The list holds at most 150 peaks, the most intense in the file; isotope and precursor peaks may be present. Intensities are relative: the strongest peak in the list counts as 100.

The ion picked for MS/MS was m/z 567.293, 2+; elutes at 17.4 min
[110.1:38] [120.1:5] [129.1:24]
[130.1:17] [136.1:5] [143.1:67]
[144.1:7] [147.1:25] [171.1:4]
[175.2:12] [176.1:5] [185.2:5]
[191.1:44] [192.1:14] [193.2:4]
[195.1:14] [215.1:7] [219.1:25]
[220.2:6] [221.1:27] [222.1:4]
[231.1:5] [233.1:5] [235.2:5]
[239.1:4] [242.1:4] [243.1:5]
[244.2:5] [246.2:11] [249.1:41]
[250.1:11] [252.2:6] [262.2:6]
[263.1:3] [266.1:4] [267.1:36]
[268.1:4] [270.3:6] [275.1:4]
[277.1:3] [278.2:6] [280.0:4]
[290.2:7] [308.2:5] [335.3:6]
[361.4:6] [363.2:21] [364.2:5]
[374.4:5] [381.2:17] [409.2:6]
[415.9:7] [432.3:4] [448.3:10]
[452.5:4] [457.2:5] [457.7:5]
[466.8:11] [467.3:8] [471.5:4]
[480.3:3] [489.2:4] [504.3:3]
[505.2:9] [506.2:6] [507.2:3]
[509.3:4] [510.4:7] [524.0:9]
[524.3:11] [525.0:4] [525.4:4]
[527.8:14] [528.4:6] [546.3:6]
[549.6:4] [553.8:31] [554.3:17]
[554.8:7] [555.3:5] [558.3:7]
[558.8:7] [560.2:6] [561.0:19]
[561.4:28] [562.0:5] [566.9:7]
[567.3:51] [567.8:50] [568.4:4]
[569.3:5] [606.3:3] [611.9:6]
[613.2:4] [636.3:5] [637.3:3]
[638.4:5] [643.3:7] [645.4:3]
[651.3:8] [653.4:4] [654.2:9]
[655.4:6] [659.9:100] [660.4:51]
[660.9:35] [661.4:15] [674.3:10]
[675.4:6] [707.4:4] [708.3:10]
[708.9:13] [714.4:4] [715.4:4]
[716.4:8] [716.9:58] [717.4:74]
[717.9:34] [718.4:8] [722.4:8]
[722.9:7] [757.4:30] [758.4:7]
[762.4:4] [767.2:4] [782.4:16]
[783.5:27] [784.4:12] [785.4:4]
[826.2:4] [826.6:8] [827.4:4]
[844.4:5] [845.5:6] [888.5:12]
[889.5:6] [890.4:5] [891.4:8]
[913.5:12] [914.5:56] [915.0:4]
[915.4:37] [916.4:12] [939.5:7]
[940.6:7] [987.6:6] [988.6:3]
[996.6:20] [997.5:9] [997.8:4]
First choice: HGITSFNMVK
Confidence: fairly confident
Theoretical neutral mass: 1132.5699 Da
Intensity explained: 15%
Bonds covered: 9 of 9
Protein's organism: Nitrosopumilus maritimus
Peak labels:
y(1) +K 147.1
y(2) +V 246.2
y(5) +FNM 638.4
y(6)++ +S 363.2
y(7) +T 826.6
y(8) +I 939.5
y(9) +G 996.6
b(2) +HG 195.1
b(3) +I 308.2
b(4) +T 409.2
b(6) +SF 643.3
b(7) +N 757.4
b(8) +M 888.5
b(9) +V 987.6
y(1)-H2O 129.1
y(6)-H2O 707.4
y(6)-NH3 708.3
b(3)-H2O 290.2
a(4) 381.2
immonium F 120.1
b(7) isotope 758.4
y(7) isotope 827.4
b(8) isotope 889.5
b(9) isotope 988.6
y(9) isotope 997.5

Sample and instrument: The sample originates from Nitrosopumilus maritimus SCM1. Conditions of this sample: strain: SCM1; material: whole cells; medium: trace metal clean medium with 1 mM ammonia. Digestion was done with trypsin. MS instrument: Orbitrap Fusion. Expect fragment mass errors of up to 0.5 m/z.